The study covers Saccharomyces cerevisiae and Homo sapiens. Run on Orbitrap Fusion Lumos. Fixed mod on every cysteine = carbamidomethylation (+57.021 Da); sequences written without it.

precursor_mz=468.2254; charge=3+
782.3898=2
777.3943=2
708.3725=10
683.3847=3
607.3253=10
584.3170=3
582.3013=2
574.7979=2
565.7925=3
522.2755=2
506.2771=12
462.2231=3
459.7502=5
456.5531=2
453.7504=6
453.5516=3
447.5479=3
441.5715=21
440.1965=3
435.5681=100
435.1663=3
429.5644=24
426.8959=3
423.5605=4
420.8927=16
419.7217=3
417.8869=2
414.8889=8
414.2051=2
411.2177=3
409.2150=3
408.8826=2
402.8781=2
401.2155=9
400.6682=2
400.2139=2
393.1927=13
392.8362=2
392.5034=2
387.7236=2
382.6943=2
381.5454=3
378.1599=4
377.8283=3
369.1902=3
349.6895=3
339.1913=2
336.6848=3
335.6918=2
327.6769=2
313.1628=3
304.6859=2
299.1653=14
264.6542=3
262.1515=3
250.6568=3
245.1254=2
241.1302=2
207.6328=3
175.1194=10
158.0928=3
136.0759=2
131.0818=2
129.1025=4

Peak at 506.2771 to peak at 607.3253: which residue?
The observed gap, 101.0482, agrees with the residue mass of threonine (T), 101.0477.

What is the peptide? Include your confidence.
TRRNS[Phospho]TTIMSR
Posterior probability: 95%

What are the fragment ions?
158.09 y1-NH3, 175.12 y1, 207.63 b3++, 241.13 b2-NH3, 245.13 y2-NH3, 262.15 y2, 264.65 b4++, 299.17 b5-H3PO4++, 349.69 b6-H3PO4++, 393.19 y3, 400.21 b7-H3PO4++, 435.57 p-H3PO4+++, 440.20 b7-H2O++, 462.22 p-H2O+++, 506.28 y4, 522.28 b9-H3PO4++, 565.79 b10-H3PO4++, 607.33 y5, 708.37 y6, 777.39 y7-H3PO4

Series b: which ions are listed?
b3 and b4.

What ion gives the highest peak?
At m/z 435.5681: p-H3PO4+++, corresponding to the whole peptide after loss of phosphoric acid.

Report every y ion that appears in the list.
y1, y2, y3, y4, y5 and y6.

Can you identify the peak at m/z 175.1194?
Peak at m/z 175.1194, assigned y1: the last residue (R), charge 1+.